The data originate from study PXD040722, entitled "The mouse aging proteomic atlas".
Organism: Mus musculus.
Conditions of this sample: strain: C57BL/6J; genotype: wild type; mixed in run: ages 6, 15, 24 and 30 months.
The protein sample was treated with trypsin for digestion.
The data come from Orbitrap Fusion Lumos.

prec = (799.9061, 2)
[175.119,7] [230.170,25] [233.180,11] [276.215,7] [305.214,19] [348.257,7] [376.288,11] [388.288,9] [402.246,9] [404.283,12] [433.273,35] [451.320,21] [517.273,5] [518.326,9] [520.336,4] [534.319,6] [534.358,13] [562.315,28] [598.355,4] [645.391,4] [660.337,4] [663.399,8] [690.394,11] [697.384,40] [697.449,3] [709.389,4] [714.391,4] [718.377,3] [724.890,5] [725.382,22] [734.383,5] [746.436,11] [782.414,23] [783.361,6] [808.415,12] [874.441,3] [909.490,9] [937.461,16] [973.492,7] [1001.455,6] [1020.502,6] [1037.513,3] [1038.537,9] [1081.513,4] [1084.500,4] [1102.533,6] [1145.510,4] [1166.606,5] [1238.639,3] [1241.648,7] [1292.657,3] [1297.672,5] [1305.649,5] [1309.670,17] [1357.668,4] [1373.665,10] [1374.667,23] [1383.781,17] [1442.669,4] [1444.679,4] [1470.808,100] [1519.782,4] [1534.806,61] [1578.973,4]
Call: [TMTpro]-QEYM[Oxidation]EM[Oxidation]K[TMTpro]
Estimated probability: 0.99
PTMs: a TMTpro tag on the N-terminus, oxidation on M4, oxidation on M6 and a TMTpro tag on K7 | Elemental formula: C56[13C]14H113N11[15N]4O22S2 | Backbone bonds with an ion: 5 of 6 | Protein match: E3 ubiquitin/ISG15 ligase TRIM25 (Trim25, Q61510) | Protein positions: 242-248 | Taxon: Mus musculus | Measured neutral mass: 1597.798 Da | Stretches of unproven order: M4-E5
Peak labels:
ion	m/z
y1	451.320
y2	598.355
y4	874.441
b1	433.273
b2	562.315
b3	725.382
b5	1001.455
y2-CH4SO	534.358
y3-CH4SO	663.399
y3-H2O	709.389
y5-CH4SO	973.492
b4-CH4SO	808.415
b5-CH4SO	937.461
b6-CH4SO	1084.500
a2	534.319
a3	697.384
intact tag	305.214